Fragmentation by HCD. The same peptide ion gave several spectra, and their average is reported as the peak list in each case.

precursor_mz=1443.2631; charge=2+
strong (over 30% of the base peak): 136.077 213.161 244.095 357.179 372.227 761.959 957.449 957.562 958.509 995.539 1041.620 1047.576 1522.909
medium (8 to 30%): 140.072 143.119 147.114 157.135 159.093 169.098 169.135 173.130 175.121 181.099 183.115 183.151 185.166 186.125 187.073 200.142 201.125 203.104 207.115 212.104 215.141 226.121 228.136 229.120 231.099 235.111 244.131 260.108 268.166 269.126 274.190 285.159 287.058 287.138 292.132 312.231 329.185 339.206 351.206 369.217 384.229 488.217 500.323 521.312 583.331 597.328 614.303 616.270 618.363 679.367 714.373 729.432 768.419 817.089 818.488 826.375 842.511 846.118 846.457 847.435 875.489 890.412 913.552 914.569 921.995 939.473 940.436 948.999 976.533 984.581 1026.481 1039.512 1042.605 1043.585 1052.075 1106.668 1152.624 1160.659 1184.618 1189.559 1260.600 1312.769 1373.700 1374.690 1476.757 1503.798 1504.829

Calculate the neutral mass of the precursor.
That works out to 2884.512 Da: (m/z − 1.00728) × 2.

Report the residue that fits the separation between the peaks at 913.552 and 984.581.
It works out to 71.029, which fits alanine (A) (residue mass 71.037).

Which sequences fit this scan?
{"DAGLM[Oxidation]QFANGTQIPIGTLGAAISAAKPQK": 0.99}

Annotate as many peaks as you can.
* 147.114 = y1
* 187.073 = b2
* 244.095 = b3
* 268.166 = PIG internal
* 269.126 = GTQ-H2O internal
* 287.138 = GTQ internal
* 329.185 = a4
* 339.206 = QIP internal
* 357.179 = b4
* 369.217 = PIGT internal
* 372.227 = y3
* 500.323 = y4
* 729.432 = y7
* 761.959 = y16 2+
* 842.511 = y8
* 913.552 = y9
* 914.569 = y9 isotope
* 957.449 = b10-CH4SO
* 984.581 = y10
* 1041.620 = y11
* 1312.769 = y14
* 1522.909 = y16

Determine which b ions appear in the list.
b2, b3 and b4.

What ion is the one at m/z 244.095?
The ion b3 gives the peak at m/z 244.095; it corresponds to the first 3 residues (DAG), charge 1+.